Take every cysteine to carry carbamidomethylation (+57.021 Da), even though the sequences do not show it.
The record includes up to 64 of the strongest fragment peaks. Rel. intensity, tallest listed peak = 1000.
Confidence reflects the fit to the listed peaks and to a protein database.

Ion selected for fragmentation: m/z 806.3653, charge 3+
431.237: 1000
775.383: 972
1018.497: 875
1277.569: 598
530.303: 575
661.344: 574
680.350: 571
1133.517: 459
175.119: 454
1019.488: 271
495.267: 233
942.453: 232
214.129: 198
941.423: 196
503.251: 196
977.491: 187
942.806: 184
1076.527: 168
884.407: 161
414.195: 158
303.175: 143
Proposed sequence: RGPPSGQM[Oxidation]GGQAGSDGWNMVGAQR [0.99]
Modifications: oxidation on M8; Precursor mass error: -0.8 ppm; Bond coverage: 15 of 23; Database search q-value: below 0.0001; Protein: Uncharacterized protein (DPMN_123942, A0A9D4JS11); Residues: 1019-1042; Organism: Dreissena polymorpha; Order not fixed by the main ion series: R1-G2, P3-S5, G6-Q7, Q11-A12, G13-S14, G16-W17, G21-A22
Fragment matches: 175.119 y1, 303.175 y2, 431.237 y4, 530.303 y5, 661.344 y6, 775.383 y7, 1018.497 y9, 1133.517 y10, 1277.569 y12, 214.129 b2, 495.267 b5, 680.350 b7, 414.195 b8^2, 884.407 b9, 941.423 b10, 1076.527 b12-CH4SO

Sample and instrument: Sample source (organism): Dreissena polymorpha. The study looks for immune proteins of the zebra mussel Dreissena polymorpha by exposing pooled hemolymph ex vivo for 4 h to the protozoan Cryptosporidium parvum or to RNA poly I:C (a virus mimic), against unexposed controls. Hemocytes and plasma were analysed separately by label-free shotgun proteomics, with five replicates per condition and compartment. Cleavage enzyme: trypsin. The instrument in this experiment was Q Exactive HF.